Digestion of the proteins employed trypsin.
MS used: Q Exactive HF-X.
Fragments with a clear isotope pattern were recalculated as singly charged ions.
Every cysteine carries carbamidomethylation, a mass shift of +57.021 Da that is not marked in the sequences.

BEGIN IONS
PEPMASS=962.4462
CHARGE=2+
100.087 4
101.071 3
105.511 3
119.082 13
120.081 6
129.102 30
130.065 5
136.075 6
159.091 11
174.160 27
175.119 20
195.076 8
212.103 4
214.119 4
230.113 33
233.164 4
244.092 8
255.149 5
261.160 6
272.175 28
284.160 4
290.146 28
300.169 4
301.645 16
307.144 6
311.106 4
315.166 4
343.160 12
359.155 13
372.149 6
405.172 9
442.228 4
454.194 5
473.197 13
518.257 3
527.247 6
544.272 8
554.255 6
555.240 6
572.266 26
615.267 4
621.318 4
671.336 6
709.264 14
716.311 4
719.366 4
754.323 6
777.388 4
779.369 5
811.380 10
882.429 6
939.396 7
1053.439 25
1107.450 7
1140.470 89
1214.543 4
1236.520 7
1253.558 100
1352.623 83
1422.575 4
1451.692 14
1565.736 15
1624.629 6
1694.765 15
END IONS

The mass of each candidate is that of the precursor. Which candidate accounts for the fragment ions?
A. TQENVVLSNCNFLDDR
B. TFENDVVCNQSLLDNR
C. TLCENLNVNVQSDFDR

Answer: A

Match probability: 99%
Fragment annotation: 1253.558 = y10; 1140.470 = y9; 1352.623 = y11; 230.113 = b2; 290.146 = y2; 572.266 = b5; 1053.439 = y8; 175.119 = y1; 1694.765 = y14; 1565.736 = y13; 1451.692 = y12; 359.155 = b3; 473.197 = b4; 343.160 = ENV internal; 405.172 = y3; 544.272 = a5; 244.092 = EN internal; 1236.520 = y10-NH3; 939.396 = y7; 671.336 = b6; 372.149 = QEN internal; 120.081 = Imm-F; 261.160 = FL internal; 555.240 = b5-NH3; 554.255 = b5-H2O; 779.369 = y6; 315.166 = LSN internal; 442.228 = ENVV internal; 233.164 = FL-CO internal; 212.103 = b2-H2O; 214.119 = NV internal; 518.257 = y4; 101.071 = Imm-Q